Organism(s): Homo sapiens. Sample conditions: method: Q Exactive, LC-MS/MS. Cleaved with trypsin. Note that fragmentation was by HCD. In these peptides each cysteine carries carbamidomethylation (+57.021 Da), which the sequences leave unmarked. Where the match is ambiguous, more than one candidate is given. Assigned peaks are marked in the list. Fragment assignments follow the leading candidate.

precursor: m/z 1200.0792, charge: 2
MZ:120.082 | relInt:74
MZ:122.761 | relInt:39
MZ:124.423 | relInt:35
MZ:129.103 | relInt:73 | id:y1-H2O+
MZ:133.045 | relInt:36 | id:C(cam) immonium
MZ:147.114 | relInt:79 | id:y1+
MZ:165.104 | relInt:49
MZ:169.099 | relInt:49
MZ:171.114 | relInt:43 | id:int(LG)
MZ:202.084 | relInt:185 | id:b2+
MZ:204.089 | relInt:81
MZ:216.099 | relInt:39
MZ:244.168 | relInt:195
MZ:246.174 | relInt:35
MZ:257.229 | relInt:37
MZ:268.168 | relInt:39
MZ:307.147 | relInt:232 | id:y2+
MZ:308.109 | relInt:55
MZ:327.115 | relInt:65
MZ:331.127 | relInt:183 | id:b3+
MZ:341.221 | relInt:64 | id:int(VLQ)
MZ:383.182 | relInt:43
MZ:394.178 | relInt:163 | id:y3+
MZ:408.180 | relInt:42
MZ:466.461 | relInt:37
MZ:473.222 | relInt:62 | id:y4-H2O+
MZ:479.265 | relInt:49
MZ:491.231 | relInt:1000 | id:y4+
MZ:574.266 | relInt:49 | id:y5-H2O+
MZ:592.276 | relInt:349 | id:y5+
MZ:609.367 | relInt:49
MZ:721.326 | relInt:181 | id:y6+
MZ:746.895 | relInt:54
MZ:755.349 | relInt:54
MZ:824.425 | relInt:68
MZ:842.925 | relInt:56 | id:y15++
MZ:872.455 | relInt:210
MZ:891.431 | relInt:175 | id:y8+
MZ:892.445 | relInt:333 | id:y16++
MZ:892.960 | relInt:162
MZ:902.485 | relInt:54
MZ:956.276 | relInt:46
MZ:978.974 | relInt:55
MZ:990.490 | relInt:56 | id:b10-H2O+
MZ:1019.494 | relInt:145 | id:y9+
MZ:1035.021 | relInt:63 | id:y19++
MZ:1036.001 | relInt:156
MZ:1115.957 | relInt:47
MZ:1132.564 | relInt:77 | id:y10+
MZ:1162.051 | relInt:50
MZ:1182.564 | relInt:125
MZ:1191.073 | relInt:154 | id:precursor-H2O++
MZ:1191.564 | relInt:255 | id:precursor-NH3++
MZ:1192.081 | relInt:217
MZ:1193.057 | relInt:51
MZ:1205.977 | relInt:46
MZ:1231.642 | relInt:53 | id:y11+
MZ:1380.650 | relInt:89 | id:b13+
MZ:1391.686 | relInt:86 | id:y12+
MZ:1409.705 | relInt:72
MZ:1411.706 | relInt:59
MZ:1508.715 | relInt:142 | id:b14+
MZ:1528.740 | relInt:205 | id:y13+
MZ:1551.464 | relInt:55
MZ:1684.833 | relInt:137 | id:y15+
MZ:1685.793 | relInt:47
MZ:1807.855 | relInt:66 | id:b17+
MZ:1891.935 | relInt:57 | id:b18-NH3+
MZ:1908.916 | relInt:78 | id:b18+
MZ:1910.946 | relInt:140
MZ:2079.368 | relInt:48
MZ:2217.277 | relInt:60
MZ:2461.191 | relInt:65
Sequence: SNELGDVGVHCVLQGLQ[Deamidated]TPSCK - confident
Modified residues: deamidation on Q17 | Molecular formula: C99H163N29O36S2 | Matched intensity: 63% | Bond coverage: 16 of 21 | From protein: Ribonuclease inhibitor (RNH1, P13489) | Species: Homo sapiens | Neutral mass: 2398.144 Da